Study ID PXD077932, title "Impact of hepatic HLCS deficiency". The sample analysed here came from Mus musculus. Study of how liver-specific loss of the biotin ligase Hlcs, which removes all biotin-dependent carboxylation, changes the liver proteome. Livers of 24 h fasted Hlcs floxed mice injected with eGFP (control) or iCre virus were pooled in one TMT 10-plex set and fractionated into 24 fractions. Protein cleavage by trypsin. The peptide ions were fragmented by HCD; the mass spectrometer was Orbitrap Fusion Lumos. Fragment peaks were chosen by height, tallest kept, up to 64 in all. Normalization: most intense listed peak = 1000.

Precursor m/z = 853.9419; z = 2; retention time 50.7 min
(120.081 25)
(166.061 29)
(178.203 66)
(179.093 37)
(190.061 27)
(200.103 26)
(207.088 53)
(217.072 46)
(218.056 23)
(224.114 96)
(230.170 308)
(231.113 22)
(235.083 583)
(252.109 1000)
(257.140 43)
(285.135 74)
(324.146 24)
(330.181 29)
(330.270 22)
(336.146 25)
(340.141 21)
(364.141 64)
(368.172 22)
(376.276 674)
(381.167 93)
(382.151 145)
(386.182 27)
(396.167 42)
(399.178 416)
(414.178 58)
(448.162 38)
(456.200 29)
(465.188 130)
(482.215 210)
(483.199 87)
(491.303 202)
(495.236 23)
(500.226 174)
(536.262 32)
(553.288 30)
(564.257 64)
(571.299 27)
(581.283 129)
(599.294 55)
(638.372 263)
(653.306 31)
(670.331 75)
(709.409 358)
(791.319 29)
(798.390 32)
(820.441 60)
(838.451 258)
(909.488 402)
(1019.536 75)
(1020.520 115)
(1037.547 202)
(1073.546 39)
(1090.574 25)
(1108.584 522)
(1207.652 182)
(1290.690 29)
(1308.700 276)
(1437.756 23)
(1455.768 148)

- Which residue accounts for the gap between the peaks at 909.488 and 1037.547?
  A residue mass of 128.059, that of glutamine (Q), matches the observed gap of 128.059.

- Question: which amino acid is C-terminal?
  K, that is, lysine.

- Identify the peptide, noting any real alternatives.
  NHFTVAQAEAFDK[TMT6plex] (confidence 0.99)

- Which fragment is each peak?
  immonium F	120.081
internal AQ	200.103
a2	224.114
cleaved tag	230.170
b2-NH3	235.083
b2	252.109
internal HF-CO	257.140
internal HF	285.135
internal HFT-H2O	368.172
y1	376.276
b3-H2O	381.167
b3-NH3	382.151
internal HFT	386.182
b3	399.178
b4-H2O	482.215
b4-NH3	483.199
y2	491.303
b4	500.226
a5	571.299
b5-H2O	581.283
b5	599.294
y3	638.372
b6-NH3	653.306
b6	670.331
y4	709.409
b7	798.390
y5-H2O	820.441
y5	838.451
y6	909.488
y7-H2O	1019.536
y7-NH3	1020.520
y7	1037.547
y8-H2O	1090.574
y8	1108.584
y9	1207.652
y10-H2O	1290.690
y10	1308.700
y11-H2O	1437.756
y11	1455.768

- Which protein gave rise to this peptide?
  Sulfotransferase 2A1 (Sult2a1, P52843), residues 256 to 268 (other genes whose proteins hold it: 4).

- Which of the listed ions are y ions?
  y1, y2, y3, y4, y5, y6, y7, y8, y9, y10 and y11.

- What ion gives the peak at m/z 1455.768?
  The signal at m/z 1455.768 is annotated y11: the last 11 residues (FTVAQAEAFDK), charge 1+.

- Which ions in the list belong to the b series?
  b2, b3, b4, b5, b6 and b7.